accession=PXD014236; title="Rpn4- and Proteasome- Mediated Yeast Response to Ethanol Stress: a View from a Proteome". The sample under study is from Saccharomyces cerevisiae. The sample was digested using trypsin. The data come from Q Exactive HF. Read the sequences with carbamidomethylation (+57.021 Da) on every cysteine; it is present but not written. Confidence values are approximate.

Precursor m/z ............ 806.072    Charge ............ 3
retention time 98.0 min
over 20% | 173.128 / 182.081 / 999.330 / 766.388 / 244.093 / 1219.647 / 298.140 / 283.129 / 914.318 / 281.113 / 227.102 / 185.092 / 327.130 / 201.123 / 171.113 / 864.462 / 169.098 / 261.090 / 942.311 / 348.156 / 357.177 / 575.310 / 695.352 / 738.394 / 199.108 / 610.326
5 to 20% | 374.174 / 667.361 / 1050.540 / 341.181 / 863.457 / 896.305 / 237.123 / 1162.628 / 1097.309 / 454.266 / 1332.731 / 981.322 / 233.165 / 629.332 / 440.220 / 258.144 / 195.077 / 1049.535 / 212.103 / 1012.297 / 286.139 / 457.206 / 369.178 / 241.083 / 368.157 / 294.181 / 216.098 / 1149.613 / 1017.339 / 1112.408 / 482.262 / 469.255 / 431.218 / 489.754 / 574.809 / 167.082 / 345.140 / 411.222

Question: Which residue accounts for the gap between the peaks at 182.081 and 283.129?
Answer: A difference of 101.048 is observed; it matches threonine (T), residue mass 101.048.

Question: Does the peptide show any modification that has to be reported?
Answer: No modification to report.

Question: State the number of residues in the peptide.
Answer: 23 residues long.

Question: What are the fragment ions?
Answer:
m/z 182.081: y1
m/z 766.388: b7
m/z 1219.647: b12
m/z 298.140: b3
m/z 283.129: y2
m/z 327.130: int(DQT-H2O)
m/z 169.098: b2
m/z 357.177: int(IDQ)
m/z 695.352: int(PEALFH)
m/z 738.394: a7
m/z 610.326: b12++
m/z 1050.540: b10 13C
m/z 341.181: a4
m/z 1162.628: b11
m/z 454.266: a5
m/z 1332.731: b13
m/z 629.332: b6
m/z 1049.535: b10
m/z 286.139: int(GID)
m/z 369.178: b4
m/z 216.098: int(SAG)
m/z 482.262: b5
m/z 469.255: int(ALFH)
m/z 345.140: int(DQT)
m/z 411.222: int(PEAL)

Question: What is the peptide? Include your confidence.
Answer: APEALFHPSVLGLESAGIDQTTY (firm, 99%)

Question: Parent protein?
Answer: Actin (ACT1, P60010), residues 257 to 279.